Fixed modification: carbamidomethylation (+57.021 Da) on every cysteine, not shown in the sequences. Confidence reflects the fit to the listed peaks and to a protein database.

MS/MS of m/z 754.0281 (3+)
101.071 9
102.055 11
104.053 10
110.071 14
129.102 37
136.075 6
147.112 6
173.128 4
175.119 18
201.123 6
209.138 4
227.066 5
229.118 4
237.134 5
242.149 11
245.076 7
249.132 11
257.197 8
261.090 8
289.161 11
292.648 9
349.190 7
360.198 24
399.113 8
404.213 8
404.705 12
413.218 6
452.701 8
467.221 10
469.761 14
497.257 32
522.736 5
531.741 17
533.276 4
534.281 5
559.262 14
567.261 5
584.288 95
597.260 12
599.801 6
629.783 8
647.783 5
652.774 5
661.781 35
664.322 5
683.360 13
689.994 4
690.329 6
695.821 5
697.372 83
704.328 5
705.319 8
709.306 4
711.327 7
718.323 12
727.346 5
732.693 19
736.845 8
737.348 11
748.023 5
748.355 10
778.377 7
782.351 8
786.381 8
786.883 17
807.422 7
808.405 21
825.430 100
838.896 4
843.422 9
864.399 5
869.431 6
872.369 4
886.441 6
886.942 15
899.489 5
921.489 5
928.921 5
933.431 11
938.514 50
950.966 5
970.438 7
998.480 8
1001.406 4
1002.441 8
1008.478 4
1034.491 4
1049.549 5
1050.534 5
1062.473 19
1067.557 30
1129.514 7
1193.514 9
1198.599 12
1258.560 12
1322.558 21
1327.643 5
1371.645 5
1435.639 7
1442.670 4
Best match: KKM(+15.99)EGDLN(+0.98)EMEIQLSHANR
Match probability: 98%
Chemical formula: C92H154N28O34S2; Theoretical neutral mass: 2259.0624 Da; Explained intensity: 83%; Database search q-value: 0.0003; Residues whose order the peaks leave open: G5-D6
Identified fragments: {"y1": 175.119, "y2": 289.161, "y3": 360.198, "y4": 497.257, "y4++": 249.132, "y5": 584.288, "y5++": 292.648, "y6": 697.372, "y6++": 349.190, "y7": 825.430, "y7++": 413.218, "y8": 938.514, "y8++": 469.761, "y9": 1067.557, "y9++": 534.281, "y10": 1198.599, "y10++": 599.801, "y11": 1327.643, "y11++": 664.322, "y12": 1442.670, "y13++": 778.377, "y15++": 864.399, "y16++": 928.921, "y17++": 1002.441, "y18+++": 711.327, "b2": 257.197, "b2++": 129.102, "b4": 533.276, "b6": 705.319, "b8": 933.431, "b8++": 467.221, "b9": 1062.473, "b9++": 531.741, "b10": 1193.514, "b10++": 597.260, "b11": 1322.558, "b11++": 661.781, "b12": 1435.639, "b12++": 718.323, "b13++": 782.351, "b14++": 838.896, "y5-NH3": 567.261, "y7-H2O": 807.422, "y7-NH3": 808.405, "y7-H2O++": 404.213, "y7-NH3++": 404.705, "y8-NH3": 921.489, "y9-H2O": 1049.549, "y9-NH3": 1050.534, "y17-CH4SO++": 970.438, "b8-CH4SO": 869.431, "b9-CH4SO": 998.480, "b9-H2O++": 522.736, "b10-CH4SO": 1129.514, "b11-CH4SO": 1258.560, "b11-H2O++": 652.774, "b12-CH4SO": 1371.645, "prec-CH4SO+++": 732.693, "prec-H2O+++": 748.023, "prec-NH3+++": 748.355, "internal LS-CO": 173.128, "internal LS": 201.123, "internal N(+0.98)E-H2O": 227.066, "internal DL": 229.118, "internal IQ": 242.149, "internal N(+0.98)E": 245.076, "internal EM": 261.090, "imm Q": 101.071, "imm E": 102.055, "imm M": 104.053, "imm H": 110.071}

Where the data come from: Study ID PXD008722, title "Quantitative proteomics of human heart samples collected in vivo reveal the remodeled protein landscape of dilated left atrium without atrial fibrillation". Source species: Homo sapiens. The sample: material: right atrium biopsy; clinical group: mitral valve regurgitation; fraction: 11. Proteins were cut into peptides with trypsin. Tandem mass spectra were obtained on Q Exactive by means of HCD fragmentation.